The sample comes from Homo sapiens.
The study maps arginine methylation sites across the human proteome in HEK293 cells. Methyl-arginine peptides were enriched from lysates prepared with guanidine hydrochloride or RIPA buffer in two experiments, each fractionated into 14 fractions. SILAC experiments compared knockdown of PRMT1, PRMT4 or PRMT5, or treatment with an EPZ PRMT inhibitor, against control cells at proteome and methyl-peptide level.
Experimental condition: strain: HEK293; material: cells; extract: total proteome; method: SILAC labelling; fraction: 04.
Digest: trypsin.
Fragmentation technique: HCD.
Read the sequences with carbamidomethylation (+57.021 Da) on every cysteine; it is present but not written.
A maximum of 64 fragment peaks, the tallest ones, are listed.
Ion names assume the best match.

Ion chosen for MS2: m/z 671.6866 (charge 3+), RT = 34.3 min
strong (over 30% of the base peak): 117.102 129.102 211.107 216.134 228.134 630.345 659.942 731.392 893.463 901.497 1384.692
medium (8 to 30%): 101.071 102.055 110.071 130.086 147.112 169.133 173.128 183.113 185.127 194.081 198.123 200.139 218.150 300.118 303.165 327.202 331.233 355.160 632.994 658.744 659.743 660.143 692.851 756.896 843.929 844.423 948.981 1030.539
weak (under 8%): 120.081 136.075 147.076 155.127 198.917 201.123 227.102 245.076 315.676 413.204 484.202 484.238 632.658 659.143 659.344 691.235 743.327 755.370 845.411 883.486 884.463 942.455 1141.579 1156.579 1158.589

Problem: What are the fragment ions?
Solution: y1 +K (147.11), y2 +A (218.15), y3 +L (331.23), y6 +PSD (630.35), y6^2+ (315.68), y7 +T (731.39), y9 +GI (901.50), y10 +E (1030.54), y11 +Q (1158.59), y13 +PE (1384.69), y13^2+ (692.85), y14^2+ +K (756.90), y16^2+ +SS (843.93), y17^2+ +V (893.46), b2 +VQ (228.13), b3 +V (327.20), y1-18 (129.10), y1-17 (130.09), y2-17 (201.12), y9-18 (883.49), y9-17 (884.46), y11-17 (1141.58), y18-17^2+ (948.98), b2-17 (211.11), b5-17 (484.24), a2 (200.14), int(LA) (185.13), int(SK-18) (198.12), int(SK) (216.13), int(PE) (227.10), int(PSD) (300.12), int(SSK) (303.17), int(PEQ) (355.16), int(PSDL) (413.20), int(PEQE) (484.20), immonium Q (101.07), immonium E (102.06)

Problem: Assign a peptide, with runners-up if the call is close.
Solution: VQVSSKPEQEGITPSDLAK
How sure: high, 99%

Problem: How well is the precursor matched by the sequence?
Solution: By calculation the m/z is 671.6881, which means an error of -2.3 ppm.

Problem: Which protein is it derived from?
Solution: Zinc finger SWIM domain-containing protein 3 (ZSWIM3, Q96MP5), residues 155 to 173.

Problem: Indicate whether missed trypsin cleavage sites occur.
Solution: None present.

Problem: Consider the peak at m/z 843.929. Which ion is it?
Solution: The annotation at m/z 843.929 is y16^2+, which stands for the last 16 residues (SSKPEQEGITPSDLAK), charge 2+.